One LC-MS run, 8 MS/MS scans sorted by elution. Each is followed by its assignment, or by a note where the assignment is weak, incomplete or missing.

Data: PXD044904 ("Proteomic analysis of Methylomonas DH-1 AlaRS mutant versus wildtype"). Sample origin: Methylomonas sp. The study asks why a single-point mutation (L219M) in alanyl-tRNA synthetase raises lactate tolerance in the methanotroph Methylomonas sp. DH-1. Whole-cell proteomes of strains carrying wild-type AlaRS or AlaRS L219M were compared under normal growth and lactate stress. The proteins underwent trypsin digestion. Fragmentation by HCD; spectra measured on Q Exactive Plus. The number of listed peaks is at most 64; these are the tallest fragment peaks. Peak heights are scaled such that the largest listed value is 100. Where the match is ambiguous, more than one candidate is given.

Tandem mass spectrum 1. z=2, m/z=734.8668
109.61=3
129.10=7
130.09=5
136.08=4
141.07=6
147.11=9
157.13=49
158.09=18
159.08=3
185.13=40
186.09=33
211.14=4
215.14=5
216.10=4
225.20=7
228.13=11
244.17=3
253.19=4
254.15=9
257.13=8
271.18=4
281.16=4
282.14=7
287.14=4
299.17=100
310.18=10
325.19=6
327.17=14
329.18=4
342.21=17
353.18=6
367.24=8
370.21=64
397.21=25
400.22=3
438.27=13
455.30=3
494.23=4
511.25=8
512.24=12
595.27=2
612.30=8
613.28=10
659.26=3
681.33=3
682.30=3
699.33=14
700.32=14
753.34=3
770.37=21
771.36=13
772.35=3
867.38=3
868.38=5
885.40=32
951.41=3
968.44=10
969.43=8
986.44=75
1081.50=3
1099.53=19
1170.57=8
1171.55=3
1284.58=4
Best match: ALNAITN[Deamidated]ASTNSYK (65%) / ALNAITNASTN[Deamidated]SYK (30%)
From protein: Glutamine synthetase (glnA, A0A177PDV5); Residues: 308-321; Neutral mass: 1467.719 Da
Labelled peaks, taking the likeliest candidate: 299.17 = b3; 986.44 = y9; 370.21 = b4; 157.13 = a2; 185.13 = b2; 186.09 = NA internal; 885.40 = y8; 397.21 = y3; 770.37 = y7; 1099.53 = y10; 158.09 = NA-CO internal; 342.21 = a4; 699.33 = y6; 228.13 = LN internal; 310.18 = y2; 968.44 = y9-H2O; 147.11 = y1; 511.25 = y4; 1170.57 = y11; 612.30 = y5; 969.43 = y9-NH3; 129.10 = y1-H2O; 282.14 = b3-NH3; 353.18 = b4-NH3; 141.07 = AS-H2O internal; 215.14 = IT internal; 130.09 = y1-NH3; 271.18 = a3; 494.23 = y4-NH3; 136.08 = imm(Y); 216.10 = TN internal; 281.16 = b3-H2O; 400.22 = NAIT internal; 753.34 = y7-NH3; 682.30 = y6-NH3; 159.08 = AS internal; 867.38 = y8-H2O; 681.33 = y6-H2O; 595.27 = y5-NH3

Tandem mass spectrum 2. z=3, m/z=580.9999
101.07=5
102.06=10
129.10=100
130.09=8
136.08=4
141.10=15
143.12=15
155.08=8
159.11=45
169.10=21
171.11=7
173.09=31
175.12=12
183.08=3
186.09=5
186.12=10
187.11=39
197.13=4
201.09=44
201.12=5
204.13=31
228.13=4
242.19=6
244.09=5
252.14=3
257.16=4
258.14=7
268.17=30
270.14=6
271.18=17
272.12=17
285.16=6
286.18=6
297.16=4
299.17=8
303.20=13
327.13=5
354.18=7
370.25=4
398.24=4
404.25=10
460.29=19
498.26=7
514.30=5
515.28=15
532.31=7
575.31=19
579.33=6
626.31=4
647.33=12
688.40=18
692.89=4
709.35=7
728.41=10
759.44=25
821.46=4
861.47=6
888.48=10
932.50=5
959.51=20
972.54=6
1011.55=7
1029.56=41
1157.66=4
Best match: no confident match
Neutral mass: 1739.978 Da

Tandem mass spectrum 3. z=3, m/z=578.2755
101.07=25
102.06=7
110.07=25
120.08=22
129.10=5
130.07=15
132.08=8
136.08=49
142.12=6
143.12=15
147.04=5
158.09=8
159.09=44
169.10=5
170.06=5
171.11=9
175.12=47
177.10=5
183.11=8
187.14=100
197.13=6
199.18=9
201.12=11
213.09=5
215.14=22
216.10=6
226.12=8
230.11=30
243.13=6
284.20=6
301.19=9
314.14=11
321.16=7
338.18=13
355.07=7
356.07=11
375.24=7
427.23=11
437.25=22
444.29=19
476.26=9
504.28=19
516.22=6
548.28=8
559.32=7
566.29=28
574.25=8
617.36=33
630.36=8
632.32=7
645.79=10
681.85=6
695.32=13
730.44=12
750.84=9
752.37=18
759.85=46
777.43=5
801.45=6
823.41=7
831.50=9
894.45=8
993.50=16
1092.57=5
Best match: TIEVTASDAAWEVYR with a sodium ion in place of a proton (+21.982 Da) (unlocalised) (90%)
Neutral mass: 1731.805 Da
Labelled peaks: 187.14 = a2; 136.08 = imm(Y); 175.12 = y1; 759.85 = y13++; 159.09 = imm(W); 566.29 = y4; 215.14 = b2; 437.25 = y3; 752.37 = y5; 338.18 = y2; 695.32 = y12++; 201.12 = VT internal; 645.79 = y11++; 750.84 = y13-H2O++; 158.09 = y1-NH3; 894.45 = y7; 548.28 = y4-H2O; 183.11 = VT-H2O internal; 823.41 = y6; 102.06 = imm(E); 321.16 = y2-NH3; 243.13 = IE internal; 197.13 = b2-H2O

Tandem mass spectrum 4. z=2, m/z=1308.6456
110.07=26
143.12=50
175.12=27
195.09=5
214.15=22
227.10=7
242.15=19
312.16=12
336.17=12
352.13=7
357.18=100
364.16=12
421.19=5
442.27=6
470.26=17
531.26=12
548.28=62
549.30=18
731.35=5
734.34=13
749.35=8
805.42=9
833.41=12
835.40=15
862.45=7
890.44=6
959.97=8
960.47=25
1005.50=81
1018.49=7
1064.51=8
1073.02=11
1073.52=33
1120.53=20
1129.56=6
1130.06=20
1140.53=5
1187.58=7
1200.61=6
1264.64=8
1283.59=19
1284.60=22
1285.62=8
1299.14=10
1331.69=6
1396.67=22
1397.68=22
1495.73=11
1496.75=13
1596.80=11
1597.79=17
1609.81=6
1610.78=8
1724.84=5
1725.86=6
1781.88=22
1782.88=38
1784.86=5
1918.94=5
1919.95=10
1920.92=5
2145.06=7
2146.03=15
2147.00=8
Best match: LADLPEHGQTRLYDGLTGEPFER picked at isotope +2 (80%) / LADLPEHGQ[Deamidated]TRLYDGLTGEPFER picked at isotope +1 (5%)
From protein: DNA-directed RNA polymerase subunit beta (rpoB, A0A177PG72); Residues: 1217-1239; Neutral mass: 2615.277 Da (M+2 peak)
Labelled peaks, taking the likeliest candidate: 1005.50 = y9; 548.28 = y4; 1782.88 = y15 13C; 175.12 = y1; 110.07 = imm(H); 1397.68 = y12 13C; 1781.88 = y15; 1284.60 = y11 13C; 1396.67 = y12; 1120.53 = y10; 1283.59 = y11; 835.40 = y7; 734.34 = y6; 531.26 = y4-NH3; 833.41 = b8; 364.16 = PEH internal; 1299.14 = precursor-NH3++; 1919.95 = b18-H2O; 805.42 = a8; 227.10 = PE internal; 1609.81 = b14; 1200.61 = b11-H2O; 195.09 = HG internal; 421.19 = PEHG internal

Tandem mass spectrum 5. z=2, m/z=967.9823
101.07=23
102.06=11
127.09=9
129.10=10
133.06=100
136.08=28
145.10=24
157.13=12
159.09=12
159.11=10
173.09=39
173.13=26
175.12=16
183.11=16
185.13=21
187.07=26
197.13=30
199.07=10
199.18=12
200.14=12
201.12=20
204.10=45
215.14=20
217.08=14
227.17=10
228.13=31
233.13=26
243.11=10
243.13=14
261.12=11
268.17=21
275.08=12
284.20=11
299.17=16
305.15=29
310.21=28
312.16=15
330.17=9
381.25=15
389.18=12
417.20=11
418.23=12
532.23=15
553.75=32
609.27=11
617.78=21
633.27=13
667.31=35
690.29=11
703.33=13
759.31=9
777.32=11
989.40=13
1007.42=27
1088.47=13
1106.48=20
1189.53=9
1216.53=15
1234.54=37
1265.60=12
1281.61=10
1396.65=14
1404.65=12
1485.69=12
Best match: LSDTDTGSTEVQVALLTAN (99%)
Elemental formula: C80H135N21O34; Calculated mass: 1933.9480 Da; Matched intensity: 47%; Backbone bonds with an ion: 14 of 18; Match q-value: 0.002; From protein: Small ribosomal subunit protein uS15 (rpsO, A0A177MGK4); Residues: 17-35; Neutral mass: 1933.950 Da; Peptide ends: one end was not made by the enzyme
Labelled peaks: 133.06 = y1; 204.10 = y2; 1234.54 = b12; 305.15 = y3; 1007.42 = b10; 187.07 = y2-NH3; 173.13 = a2; 101.07 = imm(Q); 201.12 = b2; 1106.48 = b11; 299.17 = QVA internal; 183.11 = b2-H2O; 532.23 = b5; 312.16 = TEV-H2O internal; 1216.53 = b12-H2O; 633.27 = b6; 989.40 = b10-H2O; 1088.47 = b11-H2O; 418.23 = y4; 1404.65 = b14; 417.20 = b4; 284.20 = VAL internal; 777.32 = b8; 102.06 = imm(E); 690.29 = b7; 330.17 = TEV internal; 759.31 = b8-H2O

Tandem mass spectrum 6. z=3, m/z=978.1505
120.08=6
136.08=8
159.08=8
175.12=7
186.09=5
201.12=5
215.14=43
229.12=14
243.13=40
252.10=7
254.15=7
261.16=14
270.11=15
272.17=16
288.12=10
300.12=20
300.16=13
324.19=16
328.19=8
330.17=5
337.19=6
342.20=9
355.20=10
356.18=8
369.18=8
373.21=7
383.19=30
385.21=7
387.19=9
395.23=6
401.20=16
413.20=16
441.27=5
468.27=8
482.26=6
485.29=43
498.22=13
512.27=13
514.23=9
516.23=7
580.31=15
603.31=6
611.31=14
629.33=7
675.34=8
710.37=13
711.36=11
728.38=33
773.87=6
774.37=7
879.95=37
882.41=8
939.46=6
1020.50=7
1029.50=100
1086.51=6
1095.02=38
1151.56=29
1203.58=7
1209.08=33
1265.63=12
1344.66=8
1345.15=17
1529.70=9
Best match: IEGTIDLMPSDLVYYTYLDQDGRPR picked at isotope +2 (99%)
Elemental formula: C130H200N32O43S; Calculated mass: 2929.4168 Da; Matched intensity: 82%; Backbone bonds with an ion: 13 of 24; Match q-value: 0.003; Neutral mass: 2931.430 Da (M+2 peak)
Labelled peaks: 1029.50 = y17++; 485.29 = y4; 215.14 = a2; 243.13 = b2; 1095.02 = y18++; 879.95 = y14++; 728.38 = y6; 1209.08 = y20++; 383.19 = b4-H2O; 1151.56 = y19++; 300.12 = PSD internal; 1345.15 = y23++ 13C; 272.17 = y2; 413.20 = y7-H2O++; 401.20 = b4; 270.11 = EGT-H2O internal; 229.12 = ID internal; 611.31 = b6-H2O; 710.37 = y6-H2O; 512.27 = PSDLV internal; 300.16 = b3; 1265.63 = y21++; 711.36 = y6-NH3; 288.12 = EGT internal; 387.19 = GTID internal; 342.20 = IDL internal; 1529.70 = y12-NH3; 1344.66 = y23++; 675.34 = PSDLVY internal; 356.18 = y6-NH3++; 159.08 = GT internal; 468.27 = y4-NH3; 136.08 = imm(Y); 328.19 = DLV internal; 175.12 = y1; 774.37 = y12++ 13C; 1020.50 = y17-H2O++; 373.21 = a4; 1203.58 = y10-NH3; 773.87 = y12++; 1086.51 = y18-NH3++; 939.46 = y8-NH3; 330.17 = TID internal; 201.12 = ID-CO internal

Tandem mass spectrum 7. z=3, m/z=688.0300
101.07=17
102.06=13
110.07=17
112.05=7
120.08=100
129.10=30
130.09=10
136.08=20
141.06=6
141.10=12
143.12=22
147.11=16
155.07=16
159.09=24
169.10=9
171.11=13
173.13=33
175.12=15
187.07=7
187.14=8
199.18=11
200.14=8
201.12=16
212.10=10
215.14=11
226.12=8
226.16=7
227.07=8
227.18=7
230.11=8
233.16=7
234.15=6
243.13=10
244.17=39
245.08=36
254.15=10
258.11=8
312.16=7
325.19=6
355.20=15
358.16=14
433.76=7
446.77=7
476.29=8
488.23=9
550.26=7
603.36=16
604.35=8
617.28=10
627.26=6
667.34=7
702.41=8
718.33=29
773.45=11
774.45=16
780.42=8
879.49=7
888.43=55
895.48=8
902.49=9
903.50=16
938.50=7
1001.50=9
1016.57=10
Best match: TVQTLLGEAFIGITEDEPK picked at isotope +1 (90%)
Elemental formula: C92H149N21O32; Calculated mass: 2060.0678 Da; Matched intensity: 46%; Backbone bonds with an ion: 7 of 18; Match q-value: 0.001; Neutral mass: 2061.068 Da (M+1 peak)
Labelled peaks: 120.08 = imm(F); 888.43 = y8; 244.17 = y2; 173.13 = a2; 129.10 = y1-H2O; 718.33 = y6; 101.07 = imm(Q); 201.12 = b2; 147.11 = y1; 355.20 = y3-H2O; 102.06 = imm(E); 130.09 = y1-NH3; 617.28 = y5; 488.23 = y4; 895.48 = b9-H2O; 258.11 = GEA internal; 226.16 = y2-H2O; 312.16 = b3-NH3

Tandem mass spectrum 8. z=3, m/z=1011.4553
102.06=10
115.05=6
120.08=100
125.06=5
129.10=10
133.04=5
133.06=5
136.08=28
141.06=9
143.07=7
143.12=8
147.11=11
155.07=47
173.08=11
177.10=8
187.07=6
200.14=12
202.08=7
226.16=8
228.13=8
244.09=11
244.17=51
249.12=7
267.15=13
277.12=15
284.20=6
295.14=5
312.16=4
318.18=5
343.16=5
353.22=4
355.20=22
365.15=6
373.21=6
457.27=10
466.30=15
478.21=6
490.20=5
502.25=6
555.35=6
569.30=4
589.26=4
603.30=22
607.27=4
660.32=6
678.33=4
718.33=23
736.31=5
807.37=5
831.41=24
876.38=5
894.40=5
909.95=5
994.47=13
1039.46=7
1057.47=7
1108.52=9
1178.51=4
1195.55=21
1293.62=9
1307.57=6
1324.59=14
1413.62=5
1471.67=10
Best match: FGLC[Carbamidomethyl]TVESYIGGEFFESNYLDTEEPK picked at isotope +1 (99%)
Elemental formula: C137H195N29O47S; Calculated mass: 3030.3481 Da; Matched intensity: 75%; Backbone bonds with an ion: 19 of 25; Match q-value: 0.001; Neutral mass: 3031.344 Da (M+1 peak)
Labelled peaks: 120.08 = imm(F); 244.17 = y2; 136.08 = imm(Y); 831.41 = y7; 718.33 = y6; 603.30 = y5; 355.20 = y3-H2O; 1195.55 = y10; 277.12 = EF internal; 1324.59 = y11; 267.15 = FF-CO internal; 994.47 = y8; 244.09 = GGE internal; 147.11 = y1; 129.10 = y1-H2O; 1471.67 = y12; 102.06 = imm(E); 1108.52 = y9; 228.13 = IGG internal; 177.10 = a2; 226.16 = y2-H2O; 1039.46 = b9-H2O; 1057.47 = b9; 249.12 = EF-CO internal; 202.08 = SN internal; 1307.57 = y11-NH3; 660.32 = b6-H2O; 187.07 = GE internal; 502.25 = y4; 365.15 = SNY internal; 373.21 = y3; 115.05 = GG internal; 478.21 = b4; 876.38 = b8-H2O; 295.14 = FF internal; 807.37 = b7; 318.18 = b3; 894.40 = b8; 133.04 = imm(C(cam)); 1413.62 = b13; 490.20 = C[Carbamidomethyl]TVE internal; 678.33 = b6; 1178.51 = y10-NH3